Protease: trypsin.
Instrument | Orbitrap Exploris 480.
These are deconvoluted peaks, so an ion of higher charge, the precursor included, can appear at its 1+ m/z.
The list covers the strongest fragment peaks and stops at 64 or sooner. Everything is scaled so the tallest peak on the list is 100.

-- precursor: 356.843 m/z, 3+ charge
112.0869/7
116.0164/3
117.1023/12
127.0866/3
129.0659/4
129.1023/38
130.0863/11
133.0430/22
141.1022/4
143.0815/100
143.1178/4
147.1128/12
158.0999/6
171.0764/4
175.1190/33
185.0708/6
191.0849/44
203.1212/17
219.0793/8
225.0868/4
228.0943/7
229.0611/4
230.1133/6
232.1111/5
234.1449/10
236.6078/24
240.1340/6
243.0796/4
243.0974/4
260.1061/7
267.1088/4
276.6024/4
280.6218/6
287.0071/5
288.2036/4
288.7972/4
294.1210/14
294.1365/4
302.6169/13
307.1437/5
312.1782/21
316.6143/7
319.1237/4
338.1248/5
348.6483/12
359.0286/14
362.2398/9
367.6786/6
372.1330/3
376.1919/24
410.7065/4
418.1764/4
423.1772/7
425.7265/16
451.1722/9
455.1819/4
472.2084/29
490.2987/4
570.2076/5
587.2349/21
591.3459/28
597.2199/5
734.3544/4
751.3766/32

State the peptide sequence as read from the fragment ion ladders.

A precursor at m/z 356.843 with charge 3+ means a neutral mass of 1067.507 Da.

The y ladder begins at 19.018 (water plus a proton) and is read from the C-terminus:
y1 147.1128: +128.0950 = K
y2 234.1449: +87.0321 = S
y3 362.2398: +128.0949 = K
y4 490.2987: +128.0589 = Q
y5 591.3459: +101.0472 = T
y6 751.3766: +160.0307 = C(+57.02)
Difference between MH+ and the last y ion: 317.14 = possibly M + W (order not shown)

Reading, N- to C-terminus: [317.14 Da]C(cam)TQKSK (unresolved stretches are given as masses).

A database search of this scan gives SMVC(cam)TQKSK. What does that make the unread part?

317.14 = SMV (calculated 317.141)
Total: 1067.510 Da calculated, 1067.507 Da from the precursor.

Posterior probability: 99%
What each peak is: {"191.08": "a2", "129.10": "y1-H2O", "751.38": "y6", "591.35": "y5", "376.19": "y6++", "133.04": "imm. C(cam)", "425.73": "y7++", "147.11": "y1", "130.09": "y1-NH3", "234.14": "y2", "362.24": "y3", "219.08": "b2", "367.68": "y6-NH3++", "490.30": "y4", "734.35": "y6-NH3"}